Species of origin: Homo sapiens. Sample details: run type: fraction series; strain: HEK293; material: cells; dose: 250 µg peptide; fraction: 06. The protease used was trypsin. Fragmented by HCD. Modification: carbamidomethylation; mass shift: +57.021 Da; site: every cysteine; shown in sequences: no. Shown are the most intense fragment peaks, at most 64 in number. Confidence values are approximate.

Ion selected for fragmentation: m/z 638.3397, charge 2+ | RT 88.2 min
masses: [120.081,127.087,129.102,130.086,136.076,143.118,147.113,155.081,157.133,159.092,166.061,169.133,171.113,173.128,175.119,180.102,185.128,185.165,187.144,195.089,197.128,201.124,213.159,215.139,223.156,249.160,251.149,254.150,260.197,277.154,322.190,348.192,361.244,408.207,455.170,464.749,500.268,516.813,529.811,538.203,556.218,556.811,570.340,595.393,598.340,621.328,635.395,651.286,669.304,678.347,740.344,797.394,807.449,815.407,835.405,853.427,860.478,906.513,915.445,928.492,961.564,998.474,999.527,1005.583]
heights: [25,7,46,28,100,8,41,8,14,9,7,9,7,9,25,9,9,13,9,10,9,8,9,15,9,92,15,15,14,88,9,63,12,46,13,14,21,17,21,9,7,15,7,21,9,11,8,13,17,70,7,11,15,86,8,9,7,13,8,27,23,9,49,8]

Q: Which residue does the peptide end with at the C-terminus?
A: Lysine (K).

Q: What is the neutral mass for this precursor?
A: 1274.665 Da = 2 × (m/z − 1.00728).

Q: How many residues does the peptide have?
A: 11 residues long.

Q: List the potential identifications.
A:
#1 YLAIHGMETLK	99%

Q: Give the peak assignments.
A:
ion	m/z
y1-H2O+	129.102
y1-NH3+	130.086
Y immonium	136.076
y1+	147.113
internal-LA-CO	157.133
internal-LA	185.128
internal-TL-CO	187.144
internal-HG	195.089
internal-TL-H2O	197.128
internal-TL	215.139
internal-IH-CO	223.156
a2+	249.160
internal-IH	251.149
y2+	260.197
b2+	277.154
internal-AIH	322.190
b3+	348.192
y3+	361.244
y7++	408.207
internal-HGME	455.170
y8++	464.749
y9++	500.268
y10++	556.811
a5+	570.340
b5+	598.340
y5+	621.328
y6+	678.347
y7-H2O+	797.394
y7+	815.407
b8+	915.445
y8+	928.492
b9-H2O+	998.474
y9+	999.527
Another precursor seems to contribute: ATVVVGDLHPLR [z=2] - y1+ 175.119, y5+ 635.395, y7+ 807.449, y8+ 906.513, y9+ 1005.583